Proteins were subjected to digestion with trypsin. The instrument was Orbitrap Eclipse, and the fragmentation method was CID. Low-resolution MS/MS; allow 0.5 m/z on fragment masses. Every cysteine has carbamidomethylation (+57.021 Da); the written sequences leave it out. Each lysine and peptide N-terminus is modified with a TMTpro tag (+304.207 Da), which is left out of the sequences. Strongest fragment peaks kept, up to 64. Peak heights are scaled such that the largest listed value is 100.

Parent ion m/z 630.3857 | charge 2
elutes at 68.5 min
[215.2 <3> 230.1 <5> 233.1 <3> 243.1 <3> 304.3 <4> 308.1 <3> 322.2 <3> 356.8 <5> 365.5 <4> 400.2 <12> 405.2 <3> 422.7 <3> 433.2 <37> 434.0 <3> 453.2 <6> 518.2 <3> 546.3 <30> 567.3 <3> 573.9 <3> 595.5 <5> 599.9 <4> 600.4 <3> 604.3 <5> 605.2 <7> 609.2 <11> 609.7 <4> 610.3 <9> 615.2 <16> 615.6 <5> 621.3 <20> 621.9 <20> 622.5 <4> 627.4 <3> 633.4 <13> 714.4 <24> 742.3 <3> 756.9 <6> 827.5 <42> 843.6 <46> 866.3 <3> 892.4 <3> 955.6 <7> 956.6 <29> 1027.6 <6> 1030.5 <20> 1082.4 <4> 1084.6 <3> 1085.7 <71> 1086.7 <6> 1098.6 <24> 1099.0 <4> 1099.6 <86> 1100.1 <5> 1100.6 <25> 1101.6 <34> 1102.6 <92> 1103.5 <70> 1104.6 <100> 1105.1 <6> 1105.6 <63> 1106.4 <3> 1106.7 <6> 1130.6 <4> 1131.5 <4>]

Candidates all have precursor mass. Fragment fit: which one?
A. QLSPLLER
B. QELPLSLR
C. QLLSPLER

QLSPLLER, option A. Matched b and y ions by option: 10 for A, 3 for B and 8 for C.

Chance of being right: 99%
Annotation:
- 304.3: y2
- 400.2: y3-NH3
- 405.2: a1
- 433.2: b1
- 434.0: b1 M+1
- 546.3: b2
- 615.2: b3-H2O
- 621.3: precursor-H2O²⁺
- 627.4: y5
- 633.4: b3
- 714.4: y6
- 827.5: y7
- 843.6: b5
- 956.6: b6
- 1085.7: b7
- 1086.7: b7 M+1